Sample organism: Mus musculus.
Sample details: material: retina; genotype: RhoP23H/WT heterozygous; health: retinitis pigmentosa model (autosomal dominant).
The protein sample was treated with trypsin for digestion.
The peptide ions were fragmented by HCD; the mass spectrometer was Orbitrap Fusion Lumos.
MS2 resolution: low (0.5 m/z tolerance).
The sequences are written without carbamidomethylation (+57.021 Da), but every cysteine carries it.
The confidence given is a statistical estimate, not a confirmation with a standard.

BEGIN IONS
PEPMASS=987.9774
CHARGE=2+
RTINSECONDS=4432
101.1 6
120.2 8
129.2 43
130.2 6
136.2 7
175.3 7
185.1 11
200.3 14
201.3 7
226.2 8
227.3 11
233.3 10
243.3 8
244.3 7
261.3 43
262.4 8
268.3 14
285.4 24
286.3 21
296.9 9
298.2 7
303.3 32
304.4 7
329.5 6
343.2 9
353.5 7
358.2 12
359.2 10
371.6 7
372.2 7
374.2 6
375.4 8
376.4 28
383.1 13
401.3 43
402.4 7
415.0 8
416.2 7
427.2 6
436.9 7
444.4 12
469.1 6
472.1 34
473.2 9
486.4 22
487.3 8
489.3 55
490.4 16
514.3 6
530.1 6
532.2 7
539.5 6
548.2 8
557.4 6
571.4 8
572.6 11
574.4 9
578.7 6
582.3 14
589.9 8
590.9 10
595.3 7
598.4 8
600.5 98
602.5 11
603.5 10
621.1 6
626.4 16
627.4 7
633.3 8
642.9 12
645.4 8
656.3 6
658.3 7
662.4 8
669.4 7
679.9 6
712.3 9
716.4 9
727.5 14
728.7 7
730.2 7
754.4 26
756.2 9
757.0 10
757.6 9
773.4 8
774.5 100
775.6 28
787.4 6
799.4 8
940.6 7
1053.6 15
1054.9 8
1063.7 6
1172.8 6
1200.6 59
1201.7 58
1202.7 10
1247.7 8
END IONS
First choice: FLLDHQGELFPSTDAQGV selected as M+1 (55%) or FLLDHQGELFPSTDAQ(deam)GV (20%)
Measured neutral mass: 1973.940 Da (M+1 peak)
Marked peaks under the best match: 175.3 -> y2, 303.3 -> y3, 774.5 -> y8, 261.3 -> b2, 626.4 -> b5, 754.4 -> b6, 940.6 -> b8, 1053.6 -> b9, 1200.6 -> b10, 101.1 -> y1-NH3, 243.3 -> b2-H2O, 233.3 -> a2, 598.4 -> a5, 489.3 -> y5 or b4, 627.4 -> b5 M+1, 775.6 -> y8 M+1